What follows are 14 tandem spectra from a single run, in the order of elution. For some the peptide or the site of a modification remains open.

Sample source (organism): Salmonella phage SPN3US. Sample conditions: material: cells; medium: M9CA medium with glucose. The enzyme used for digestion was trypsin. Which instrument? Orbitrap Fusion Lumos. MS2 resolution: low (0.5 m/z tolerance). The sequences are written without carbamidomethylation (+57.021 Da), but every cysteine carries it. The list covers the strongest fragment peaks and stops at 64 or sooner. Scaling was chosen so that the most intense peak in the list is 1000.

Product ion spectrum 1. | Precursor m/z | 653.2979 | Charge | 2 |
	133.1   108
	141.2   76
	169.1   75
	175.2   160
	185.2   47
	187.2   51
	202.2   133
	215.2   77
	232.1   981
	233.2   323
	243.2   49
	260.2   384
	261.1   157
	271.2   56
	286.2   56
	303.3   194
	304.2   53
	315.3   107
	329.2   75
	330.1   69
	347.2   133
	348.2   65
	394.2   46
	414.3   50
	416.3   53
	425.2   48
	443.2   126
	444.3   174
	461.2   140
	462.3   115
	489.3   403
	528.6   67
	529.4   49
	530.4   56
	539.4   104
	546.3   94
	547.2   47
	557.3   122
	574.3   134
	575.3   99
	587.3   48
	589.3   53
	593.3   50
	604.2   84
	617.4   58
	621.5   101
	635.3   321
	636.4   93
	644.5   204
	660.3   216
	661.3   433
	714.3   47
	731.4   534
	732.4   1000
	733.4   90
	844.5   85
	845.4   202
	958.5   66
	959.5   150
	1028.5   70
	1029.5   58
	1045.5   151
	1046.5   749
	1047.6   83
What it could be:
1) CVSNIAGN(deam)GEQR (near certain)
Theoretical neutral mass: 1304.5779 Da | Backbone bonds with an ion: 9 of 11 | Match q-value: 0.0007 | Precursor neutral mass: 1304.581 Da | Residues whose order the peaks leave open: C1-V2, G9-E10
Annotation:
a1 133.1
y1 175.2
a2 232.1
b2 260.2
y2-NH3 286.2
y2 303.3
b3-H2O 329.2
b3 347.2
b4-H2O 443.2
b4-NH3 444.3
b4 461.2
y4 489.3
a5 546.3
b5-NH3 557.3
b5 574.3
y5-NH3 587.3
y5 604.2
a6 617.4
p-H2O^2 644.5
y6 661.3
y7-H2O 714.3
y7 732.4
y7 iso1 733.4
y8 845.4
y9 959.5
y10-H2O 1028.5
y10 1046.5
y10 iso1 1047.6

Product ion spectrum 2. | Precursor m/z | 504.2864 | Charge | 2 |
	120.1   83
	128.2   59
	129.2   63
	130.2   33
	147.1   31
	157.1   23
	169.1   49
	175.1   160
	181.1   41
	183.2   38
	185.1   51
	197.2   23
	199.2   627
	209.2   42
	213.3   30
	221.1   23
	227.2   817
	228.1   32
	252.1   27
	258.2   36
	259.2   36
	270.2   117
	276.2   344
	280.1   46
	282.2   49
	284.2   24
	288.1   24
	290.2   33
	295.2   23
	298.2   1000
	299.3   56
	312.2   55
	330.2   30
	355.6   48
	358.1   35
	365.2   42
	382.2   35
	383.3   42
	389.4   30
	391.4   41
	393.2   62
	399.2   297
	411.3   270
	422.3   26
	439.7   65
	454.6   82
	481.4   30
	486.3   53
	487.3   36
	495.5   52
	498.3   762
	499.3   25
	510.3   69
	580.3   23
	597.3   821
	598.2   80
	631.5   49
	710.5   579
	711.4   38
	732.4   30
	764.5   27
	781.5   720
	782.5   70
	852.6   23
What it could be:
1) (+26)-EAALVVSHR (toss-up)
Precursor neutral mass: 1006.558 Da
Annotation:
a1 128.2
y1-H2O 157.1
y1 175.1
a2 199.2
b2-H2O 209.2
b2 227.2
a3 270.2
b3-H2O 280.1
y2-NH3 295.2
b3 298.2
y2 312.2
b4-H2O 393.2
y3 399.2
b4 411.3
y4 498.3
y4 iso1 499.3
b5 510.3
y5-NH3 580.3
y5 597.3
y5 iso1 598.2
y6 710.5
y6 iso1 711.4
y7-NH3 764.5
y7 781.5
y7 iso1 782.5
y8 852.6

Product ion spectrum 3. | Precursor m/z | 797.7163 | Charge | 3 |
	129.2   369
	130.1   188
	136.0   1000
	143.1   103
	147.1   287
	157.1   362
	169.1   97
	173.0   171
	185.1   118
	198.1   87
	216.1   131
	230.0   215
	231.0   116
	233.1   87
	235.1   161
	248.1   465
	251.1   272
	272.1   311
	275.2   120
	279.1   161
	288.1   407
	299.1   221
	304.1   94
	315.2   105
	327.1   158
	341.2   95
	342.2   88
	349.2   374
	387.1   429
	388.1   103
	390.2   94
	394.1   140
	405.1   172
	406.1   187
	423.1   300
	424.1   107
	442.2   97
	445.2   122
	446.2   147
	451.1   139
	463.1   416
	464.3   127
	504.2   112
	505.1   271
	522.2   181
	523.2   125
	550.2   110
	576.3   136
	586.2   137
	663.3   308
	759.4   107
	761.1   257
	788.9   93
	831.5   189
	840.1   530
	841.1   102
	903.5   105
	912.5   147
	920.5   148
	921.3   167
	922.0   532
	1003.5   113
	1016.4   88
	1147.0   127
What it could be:
1) VGDDYYSATQNKD(me)GSISINTTK (toss-up)
2) VGDDYYSATQNK(me)DGSISINTTK (long shot)
Too few site-determining ions to place the modification firmly.
Precursor neutral mass: 2390.127 Da
Annotation (best match):
a2 or y1-H2O 129.2
immonium Y 136.0
y1 147.1
b2 157.1
y2 248.1
b3 272.1
y3 349.2
b4 387.1
b4 iso1 388.1
y4-H2O 445.2
y4 463.1
y4 iso1 464.3
a5 522.2
b5 550.2
y5 576.3
y6 663.3
y7-NH3 759.4
y14^2 761.1
y16^2 840.1
y9 920.5
y17^2 921.3
y21^2 1147.0

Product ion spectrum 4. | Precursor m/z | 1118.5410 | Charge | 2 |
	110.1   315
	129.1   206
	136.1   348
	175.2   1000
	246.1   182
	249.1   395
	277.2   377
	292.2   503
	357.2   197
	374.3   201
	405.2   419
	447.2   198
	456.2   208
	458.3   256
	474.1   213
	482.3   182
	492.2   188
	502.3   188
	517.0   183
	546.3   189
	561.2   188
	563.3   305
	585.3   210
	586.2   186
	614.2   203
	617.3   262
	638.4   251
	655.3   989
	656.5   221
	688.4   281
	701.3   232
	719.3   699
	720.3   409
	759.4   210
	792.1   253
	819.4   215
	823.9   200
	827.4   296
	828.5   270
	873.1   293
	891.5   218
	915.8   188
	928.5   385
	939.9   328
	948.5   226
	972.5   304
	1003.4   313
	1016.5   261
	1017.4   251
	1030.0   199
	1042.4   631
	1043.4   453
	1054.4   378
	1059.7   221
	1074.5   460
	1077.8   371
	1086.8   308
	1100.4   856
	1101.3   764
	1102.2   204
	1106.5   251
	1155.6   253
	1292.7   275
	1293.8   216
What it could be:
1) IYQSTTN(deam)AHINTGDGVGM(ox)ALR (very likely)
Theoretical neutral mass: 2235.0590 Da | Backbone bonds with an ion: 8 of 20 | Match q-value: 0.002 | Precursor neutral mass: 2235.067 Da | Residues whose order the peaks leave open: I1-Y2, T5-I10, N11-T12, G13-D14, G15-V16, G17-L20
Annotation:
immonium H 110.1
immonium Y 136.1
y1 175.2
a2 249.1
b2 277.2
b3 405.2
b4 492.2
y5-NH3 546.3
y5 563.3
y7-H2O 701.3
y7 719.3
y7 iso1 720.3
b14^2 759.4
y17^2 873.1
y9 891.5
y11 1106.5

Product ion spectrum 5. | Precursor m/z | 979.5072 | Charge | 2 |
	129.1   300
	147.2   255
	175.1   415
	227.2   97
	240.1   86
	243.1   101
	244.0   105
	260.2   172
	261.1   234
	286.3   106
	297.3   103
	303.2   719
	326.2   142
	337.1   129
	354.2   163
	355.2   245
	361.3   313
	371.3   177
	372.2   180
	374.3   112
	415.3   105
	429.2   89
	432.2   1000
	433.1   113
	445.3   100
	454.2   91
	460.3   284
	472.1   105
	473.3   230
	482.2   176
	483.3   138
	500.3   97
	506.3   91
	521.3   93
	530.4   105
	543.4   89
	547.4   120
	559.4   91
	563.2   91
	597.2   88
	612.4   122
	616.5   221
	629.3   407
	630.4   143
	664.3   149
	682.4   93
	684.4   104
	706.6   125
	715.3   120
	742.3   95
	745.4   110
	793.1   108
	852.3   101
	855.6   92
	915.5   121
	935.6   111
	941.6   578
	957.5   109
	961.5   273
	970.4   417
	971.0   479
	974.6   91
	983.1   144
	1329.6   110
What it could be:
1) YPIVRPQ(deam)ETQVVDEQR (very likely)
Theoretical neutral mass: 1956.9905 Da | Backbone bonds with an ion: 11 of 15 | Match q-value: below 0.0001 | Precursor neutral mass: 1957.000 Da | Residues whose order the peaks leave open: Y1-P2, P6-Q7, T9-Q10
Annotation:
y1 175.1
b2-H2O 243.1
b2 261.1
y2 303.2
b3 374.3
y3 432.2
y3 iso1 433.1
a4 445.3
b4 473.3
b9^2 or y9-H2O^2 543.4
y4 547.4
b5-NH3 612.4
b5 629.3
b5 iso1 630.4
y6 745.4
y13^2 793.1
b7 855.6
y8-NH3 957.5
p-H2O^2 970.4
y8 974.6
y11 1329.6

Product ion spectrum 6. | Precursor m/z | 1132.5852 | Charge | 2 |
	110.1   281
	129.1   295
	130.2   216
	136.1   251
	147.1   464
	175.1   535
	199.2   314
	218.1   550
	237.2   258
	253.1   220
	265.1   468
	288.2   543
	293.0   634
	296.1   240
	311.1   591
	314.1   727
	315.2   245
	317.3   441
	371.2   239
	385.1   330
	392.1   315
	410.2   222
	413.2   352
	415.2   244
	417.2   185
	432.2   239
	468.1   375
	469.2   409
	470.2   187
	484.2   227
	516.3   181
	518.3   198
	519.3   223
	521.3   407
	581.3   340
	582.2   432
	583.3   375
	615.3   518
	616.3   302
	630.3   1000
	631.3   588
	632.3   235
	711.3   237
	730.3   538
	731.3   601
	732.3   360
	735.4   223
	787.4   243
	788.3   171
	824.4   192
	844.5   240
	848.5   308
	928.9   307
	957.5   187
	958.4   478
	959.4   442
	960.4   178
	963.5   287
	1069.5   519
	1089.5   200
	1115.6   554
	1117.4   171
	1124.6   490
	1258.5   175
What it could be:
1) VVYRPDIN(deam)QGNYLTPTDVAK (toss-up)
2) VVYRPDINQ(deam)GNYLTPTDVAK (long shot)
3) VVYRPDINQGN(deam)YLTPTDVAK (long shot)
Too few site-determining ions to place the modification firmly.
Precursor neutral mass: 2263.156 Da
Annotation (best match):
y1-H2O 129.1
immonium Y 136.1
y1 147.1
b2 199.2
y2 218.1
y3 317.3
y4-NH3 415.2
y4 432.2
y5-NH3 516.3
b4 518.3
b5 615.3
y6 630.3
y13^2 or b12^2 711.3
b6 730.3
y7 731.3
y7 iso1 732.3
y8 844.5
b8 958.4
b9-NH3 1069.5

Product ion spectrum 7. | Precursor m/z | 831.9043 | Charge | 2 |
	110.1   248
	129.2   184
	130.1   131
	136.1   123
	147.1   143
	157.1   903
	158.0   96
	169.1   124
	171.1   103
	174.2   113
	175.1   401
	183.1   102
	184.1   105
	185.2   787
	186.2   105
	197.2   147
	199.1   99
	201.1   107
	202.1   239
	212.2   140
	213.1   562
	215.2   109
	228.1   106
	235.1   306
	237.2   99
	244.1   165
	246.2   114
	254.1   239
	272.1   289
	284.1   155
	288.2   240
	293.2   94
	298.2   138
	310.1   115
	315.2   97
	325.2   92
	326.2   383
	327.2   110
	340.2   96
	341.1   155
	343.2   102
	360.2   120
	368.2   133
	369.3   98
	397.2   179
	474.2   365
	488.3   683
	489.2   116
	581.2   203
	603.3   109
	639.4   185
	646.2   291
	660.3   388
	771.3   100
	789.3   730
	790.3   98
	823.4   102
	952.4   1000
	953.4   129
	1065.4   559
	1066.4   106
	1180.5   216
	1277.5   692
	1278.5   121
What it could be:
1) ALSNPDLYEGDGE(me)LR (likely)
2) ALSNPDLYEGD(me)GELR (long shot)
Too few site-determining ions to place the modification firmly.
Precursor neutral mass: 1661.794 Da
Annotation (best match):
immonium Y 136.1
a2 157.1
y1 175.1
b2 185.2
a3 244.1
b3-H2O 254.1
b3 272.1
y2 288.2
b4-H2O 368.2
y4 488.3
y4 iso1 489.2
b6-NH3 581.2
y5 603.3
y11^2 639.4
y6 660.3
y7-H2O 771.3
y7 789.3
y7 iso1 790.3
y8 952.4
y8 iso1 953.4
y9 1065.4
y9 iso1 1066.4
y10 1180.5
y11 1277.5
y11 iso1 1278.5

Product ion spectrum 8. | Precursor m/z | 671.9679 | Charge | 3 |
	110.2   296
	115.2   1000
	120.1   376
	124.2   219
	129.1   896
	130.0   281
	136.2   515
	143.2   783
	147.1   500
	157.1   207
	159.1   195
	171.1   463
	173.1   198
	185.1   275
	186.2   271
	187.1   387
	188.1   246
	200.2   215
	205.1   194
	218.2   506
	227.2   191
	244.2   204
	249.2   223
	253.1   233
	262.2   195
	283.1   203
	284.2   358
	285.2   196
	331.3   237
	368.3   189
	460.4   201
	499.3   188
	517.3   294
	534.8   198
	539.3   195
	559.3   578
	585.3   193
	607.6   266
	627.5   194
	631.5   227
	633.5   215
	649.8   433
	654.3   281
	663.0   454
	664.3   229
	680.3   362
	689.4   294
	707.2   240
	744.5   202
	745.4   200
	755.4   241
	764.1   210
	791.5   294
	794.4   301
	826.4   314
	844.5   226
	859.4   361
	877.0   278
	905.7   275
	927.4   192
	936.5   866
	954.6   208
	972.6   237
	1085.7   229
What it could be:
1) AASDEYHW(diox)DLNYGEIAK (likely)
Precursor neutral mass: 2012.882 Da
Annotation:
immonium H 110.2
a2 115.2
y1-H2O 129.1
immonium Y 136.2
b2 143.2
y1 147.1
y2-H2O 200.2
y2 218.2
y3 331.3
y4 460.4
y5 517.3
y6 680.3
y11^2 689.4
y7 794.4
y15-H2O^2 927.4
y15^2 936.5

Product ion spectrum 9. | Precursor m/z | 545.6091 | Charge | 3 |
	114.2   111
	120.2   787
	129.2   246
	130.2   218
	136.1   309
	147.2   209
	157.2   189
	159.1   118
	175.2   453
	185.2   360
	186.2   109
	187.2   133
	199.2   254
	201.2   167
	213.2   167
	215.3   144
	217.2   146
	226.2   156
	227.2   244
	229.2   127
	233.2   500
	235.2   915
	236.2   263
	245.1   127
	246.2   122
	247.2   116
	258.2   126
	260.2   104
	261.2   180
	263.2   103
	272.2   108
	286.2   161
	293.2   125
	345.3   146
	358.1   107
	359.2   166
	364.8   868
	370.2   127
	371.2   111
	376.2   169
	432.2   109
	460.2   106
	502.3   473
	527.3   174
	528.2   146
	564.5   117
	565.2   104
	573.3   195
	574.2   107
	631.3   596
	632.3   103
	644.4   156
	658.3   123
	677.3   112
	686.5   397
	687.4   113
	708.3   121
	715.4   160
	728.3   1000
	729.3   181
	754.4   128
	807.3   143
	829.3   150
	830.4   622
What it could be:
1) VLYEMDGVPEE(me)LAR (very likely)
2) VLYEMDGVPE(me)ELAR (long shot)
Too few site-determining ions to place the modification firmly.
Theoretical neutral mass: 1633.8022 Da | Backbone bonds with an ion: 8 of 13 | Precursor neutral mass: 1633.805 Da | Residues whose order the peaks leave open: V1-L2, E4-V8
Annotation (best match):
immonium Y 136.1
y1 175.2
a2 185.2
b2 213.2
y2 246.2
y3 359.2
y6^2 364.8
b3 376.2
y4 502.3
y5 631.3
y5 iso1 632.3
b12-H2O^2 686.5
y6 728.3
y6 iso1 729.3

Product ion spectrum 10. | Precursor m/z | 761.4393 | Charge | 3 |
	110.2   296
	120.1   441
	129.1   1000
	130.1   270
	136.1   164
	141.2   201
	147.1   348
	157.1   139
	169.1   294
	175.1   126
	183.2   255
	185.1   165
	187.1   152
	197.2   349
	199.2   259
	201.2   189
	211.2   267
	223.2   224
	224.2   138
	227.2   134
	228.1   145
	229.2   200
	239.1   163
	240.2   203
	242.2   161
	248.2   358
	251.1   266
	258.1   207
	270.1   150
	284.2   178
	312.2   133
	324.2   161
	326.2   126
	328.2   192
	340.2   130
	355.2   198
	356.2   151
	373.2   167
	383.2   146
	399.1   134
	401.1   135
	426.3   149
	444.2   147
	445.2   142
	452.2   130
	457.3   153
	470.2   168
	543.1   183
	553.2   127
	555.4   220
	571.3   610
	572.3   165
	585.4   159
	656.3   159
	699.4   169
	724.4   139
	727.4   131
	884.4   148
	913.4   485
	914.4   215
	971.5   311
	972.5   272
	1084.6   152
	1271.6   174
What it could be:
1) KLLDN(deam)AAADLTAISGQKPLITK (very likely)
Theoretical neutral mass: 2281.2893 Da | Backbone bonds with an ion: 13 of 21 | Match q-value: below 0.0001 | Precursor neutral mass: 2281.296 Da | Residues whose order the peaks leave open: K1-L2, A8-D9, L10-A12, G15-Q16, P18-I20
Annotation:
y1-H2O 129.1
y1 147.1
b2 242.2
y2 248.2
b3 355.2
b4-H2O 452.2
b4 470.2
y16^3 or y10^2 543.1
b11-H2O^2 555.4
y5 571.3
y5 iso1 572.3
b5 585.4
b6 or b13^2 656.3
y6 699.4
b7 727.4
y8 884.4
b9 913.4
b9 iso1 914.4
y9 971.5
y10 1084.6

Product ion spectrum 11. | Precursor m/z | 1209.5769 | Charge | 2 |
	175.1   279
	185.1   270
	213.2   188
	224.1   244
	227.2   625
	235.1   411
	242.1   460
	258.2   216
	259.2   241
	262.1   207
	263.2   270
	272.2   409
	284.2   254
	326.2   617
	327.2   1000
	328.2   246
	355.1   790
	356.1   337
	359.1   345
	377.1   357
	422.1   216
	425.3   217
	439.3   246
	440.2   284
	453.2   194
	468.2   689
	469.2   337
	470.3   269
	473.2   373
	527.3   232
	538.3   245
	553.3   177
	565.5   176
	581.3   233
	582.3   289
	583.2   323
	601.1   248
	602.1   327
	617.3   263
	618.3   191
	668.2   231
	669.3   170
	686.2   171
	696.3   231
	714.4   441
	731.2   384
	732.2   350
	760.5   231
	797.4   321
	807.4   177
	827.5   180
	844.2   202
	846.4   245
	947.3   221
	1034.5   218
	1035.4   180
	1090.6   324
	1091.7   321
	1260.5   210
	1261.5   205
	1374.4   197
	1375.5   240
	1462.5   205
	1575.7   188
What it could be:
1) DFNPSGIILSGGPESTTE(me)ENSPR (likely)
2) DFNPSGIILSGGPESTTEE(me)NSPR (long shot)
Too few site-determining ions to place the modification firmly.
Precursor neutral mass: 2417.139 Da
Annotation (best match):
y1 175.1
a2 235.1
b2 263.2
y2 272.2
y3 359.1
b3 377.1
y4 473.2
b6-NH3 601.1
y5 602.1
b7-NH3 714.4
b7 731.2
b8-NH3 827.5
y7 846.4
y8 947.3
y9 1034.5
y9 iso1 1035.4
y11 1260.5
y11 iso1 1261.5

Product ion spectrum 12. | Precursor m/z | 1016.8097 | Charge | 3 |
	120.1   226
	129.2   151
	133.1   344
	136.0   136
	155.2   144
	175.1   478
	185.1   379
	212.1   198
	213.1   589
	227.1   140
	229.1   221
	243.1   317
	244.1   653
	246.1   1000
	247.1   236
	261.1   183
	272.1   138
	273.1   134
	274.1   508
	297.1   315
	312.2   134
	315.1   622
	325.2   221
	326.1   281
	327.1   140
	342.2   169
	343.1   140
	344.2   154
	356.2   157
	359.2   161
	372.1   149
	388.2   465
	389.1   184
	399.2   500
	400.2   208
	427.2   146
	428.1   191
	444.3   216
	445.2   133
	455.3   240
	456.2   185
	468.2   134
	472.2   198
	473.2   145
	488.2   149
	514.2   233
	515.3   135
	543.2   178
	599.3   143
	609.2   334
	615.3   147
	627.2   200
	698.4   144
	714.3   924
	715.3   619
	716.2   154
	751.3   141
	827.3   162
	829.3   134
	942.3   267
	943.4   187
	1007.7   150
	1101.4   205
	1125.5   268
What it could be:
1) CLNPGGIFVAQN(deam)GVCFLQQDEALDSHR at M+2 (likely)
2) CLNPGGIFVAQNGVCFLQQ(deam)DEALDSHR at M+2 (long shot)
3) CLNPGGIFVAQNGVCFLQ(deam)QDEALDSHR at M+2 (long shot)
Precursor neutral mass: 3047.407 Da (M+2 peak)
Annotation (best match):
immonium F 120.1
a1 133.1
y1 175.1
b4^2 243.1
a2 246.1
b2 274.1
y2 312.2
b3 388.2
y3 399.2
b4-NH3 468.2
y4 514.2
b6 599.3
y5 627.2
y6 698.4
y7 827.3
y8 942.3
y8 iso1 943.4

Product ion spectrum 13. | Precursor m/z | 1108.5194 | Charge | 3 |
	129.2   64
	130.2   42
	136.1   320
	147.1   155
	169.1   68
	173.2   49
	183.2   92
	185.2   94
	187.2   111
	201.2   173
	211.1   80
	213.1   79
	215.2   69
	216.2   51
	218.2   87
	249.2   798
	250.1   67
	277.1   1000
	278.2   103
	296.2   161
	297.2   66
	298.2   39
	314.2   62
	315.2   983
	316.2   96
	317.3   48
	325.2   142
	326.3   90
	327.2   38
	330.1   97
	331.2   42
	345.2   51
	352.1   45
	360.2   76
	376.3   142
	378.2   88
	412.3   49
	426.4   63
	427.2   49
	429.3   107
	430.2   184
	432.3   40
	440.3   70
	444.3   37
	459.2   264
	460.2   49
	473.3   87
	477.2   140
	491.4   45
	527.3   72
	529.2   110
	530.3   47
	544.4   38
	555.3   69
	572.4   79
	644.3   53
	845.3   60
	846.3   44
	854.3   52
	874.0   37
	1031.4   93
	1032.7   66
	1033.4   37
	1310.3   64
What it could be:
1) YLVTIDPLNTETSTFW(diox)QNHGESNDVDPAK (long shot)
Precursor neutral mass: 3322.536 Da
Annotation:
y1-H2O 129.2
immonium Y 136.1
y1 147.1
y2 218.2
a2 249.2
b2 277.1
y3 315.2
b3 376.3
y4 430.2
b4-H2O 459.2
b4-H2O iso1 460.2
b4 477.2
y5 529.2
y5 iso1 530.3
b5-H2O 572.4
y6 644.3
y8 845.3
y10 1031.4
y23^2 1310.3

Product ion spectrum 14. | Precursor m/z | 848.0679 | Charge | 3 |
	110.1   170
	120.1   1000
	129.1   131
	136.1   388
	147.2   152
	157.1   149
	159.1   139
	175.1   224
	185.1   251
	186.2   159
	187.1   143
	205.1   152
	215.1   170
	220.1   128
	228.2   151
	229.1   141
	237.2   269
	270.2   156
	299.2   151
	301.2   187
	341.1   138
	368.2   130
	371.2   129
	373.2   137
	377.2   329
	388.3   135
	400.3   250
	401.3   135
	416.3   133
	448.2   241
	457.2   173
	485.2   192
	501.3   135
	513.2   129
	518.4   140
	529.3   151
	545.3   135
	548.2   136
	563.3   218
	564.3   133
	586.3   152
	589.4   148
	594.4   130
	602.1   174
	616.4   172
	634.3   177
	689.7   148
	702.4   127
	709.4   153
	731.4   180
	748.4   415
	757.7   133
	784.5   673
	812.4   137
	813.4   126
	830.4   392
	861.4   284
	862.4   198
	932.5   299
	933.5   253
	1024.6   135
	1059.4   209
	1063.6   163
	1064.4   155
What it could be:
1) VHYDTTLN(deam)GGFATTMALNADATEK (very likely)
2) VHYDTTLNGGFATTMALNADATEK at M+1 (long shot)
Theoretical neutral mass: 2541.1693 Da | Backbone bonds with an ion: 13 of 23 | Precursor neutral mass: 2541.182 Da | Residues whose order the peaks leave open: V1-H2, D4-L7, N8-G10, F11-T14, T22-E23
Annotation (best match):
immonium H 110.1
immonium F 120.1
y1-H2O 129.1
immonium Y 136.1
y1 147.2
b2 237.2
y3 377.2
b3 400.3
y4 448.2
y5-H2O 545.3
y5 563.3
y6 634.3
b14-H2O^2 or y7-NH3 731.4
y7 748.4
b7-H2O 812.4
b7 830.4
y8 861.4
y8 iso1 862.4
y9 932.5
b10 1059.4
y10 1063.6